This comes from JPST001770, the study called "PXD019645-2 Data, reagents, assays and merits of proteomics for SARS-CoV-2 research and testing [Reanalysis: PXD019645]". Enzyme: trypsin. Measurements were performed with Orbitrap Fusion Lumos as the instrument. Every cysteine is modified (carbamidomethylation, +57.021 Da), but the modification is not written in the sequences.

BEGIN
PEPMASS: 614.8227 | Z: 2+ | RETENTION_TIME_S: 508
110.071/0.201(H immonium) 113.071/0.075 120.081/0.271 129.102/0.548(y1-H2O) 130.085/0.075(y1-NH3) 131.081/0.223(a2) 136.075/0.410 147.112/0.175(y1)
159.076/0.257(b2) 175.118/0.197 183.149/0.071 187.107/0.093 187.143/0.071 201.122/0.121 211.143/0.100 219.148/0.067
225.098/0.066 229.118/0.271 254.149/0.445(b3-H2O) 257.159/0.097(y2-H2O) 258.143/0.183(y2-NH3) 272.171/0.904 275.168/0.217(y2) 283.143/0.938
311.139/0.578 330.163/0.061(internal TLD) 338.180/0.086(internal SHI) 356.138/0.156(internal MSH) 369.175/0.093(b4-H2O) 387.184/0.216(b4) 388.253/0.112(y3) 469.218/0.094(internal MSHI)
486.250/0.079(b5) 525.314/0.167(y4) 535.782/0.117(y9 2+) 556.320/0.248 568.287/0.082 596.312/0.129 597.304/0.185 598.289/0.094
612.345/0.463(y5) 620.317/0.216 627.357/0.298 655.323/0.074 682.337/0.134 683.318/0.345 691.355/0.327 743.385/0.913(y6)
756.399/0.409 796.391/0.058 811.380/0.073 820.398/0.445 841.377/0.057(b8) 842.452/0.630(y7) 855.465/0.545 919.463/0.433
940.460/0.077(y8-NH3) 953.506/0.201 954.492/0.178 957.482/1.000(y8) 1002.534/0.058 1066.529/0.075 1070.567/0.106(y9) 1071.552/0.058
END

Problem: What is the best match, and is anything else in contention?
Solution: GTLDVMSHIQK, probability 99%

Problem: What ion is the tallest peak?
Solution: m/z 957.482 is assigned as y8, that is, the last 8 residues (DVMSHIQK), charge 1+.